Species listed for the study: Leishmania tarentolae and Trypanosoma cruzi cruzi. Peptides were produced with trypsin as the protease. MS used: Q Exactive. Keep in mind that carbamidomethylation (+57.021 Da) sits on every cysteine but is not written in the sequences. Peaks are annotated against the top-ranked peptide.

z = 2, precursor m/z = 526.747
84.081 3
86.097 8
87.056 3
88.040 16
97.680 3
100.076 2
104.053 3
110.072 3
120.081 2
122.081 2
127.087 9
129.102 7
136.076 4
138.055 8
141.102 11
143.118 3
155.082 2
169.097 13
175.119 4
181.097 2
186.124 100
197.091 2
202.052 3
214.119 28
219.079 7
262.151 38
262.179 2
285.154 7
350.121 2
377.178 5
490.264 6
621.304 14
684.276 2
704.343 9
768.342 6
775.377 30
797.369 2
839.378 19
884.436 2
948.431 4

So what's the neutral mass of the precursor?
Evaluating 2 × (m/z − 1.00728) gives 1051.479 Da.

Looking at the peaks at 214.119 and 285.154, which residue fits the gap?
Taking the difference yields 71.035, in agreement with alanine (A), residue mass 71.037.

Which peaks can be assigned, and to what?
imm(L/I) 86.10, a1 87.06, imm(D) 88.04, imm(M) 104.05, y1 175.12, a2 186.12, b2-NH3 197.09, b2 214.12, internal AM(+15.99) 219.08, y2 262.15, b3 285.15, internal AM(+15.99)M 350.12, y3 377.18, y4 490.26, y5 621.30, y6-CH4SO 704.34, y6 768.34, y7-CH4SO 775.38, y7 839.38

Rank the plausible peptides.
1) NVAM(+15.99)MIDSR [confident]

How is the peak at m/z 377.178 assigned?
The peak at m/z 377.178 is the ion y3, which here means the last 3 residues (DSR), charge 1+.

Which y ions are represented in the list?
y1, y2, y3, y4, y5, y6 and y7.

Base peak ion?
The peak at m/z 186.124 comes from a2, that is, the first 2 residues (NV), charge 1+, minus CO.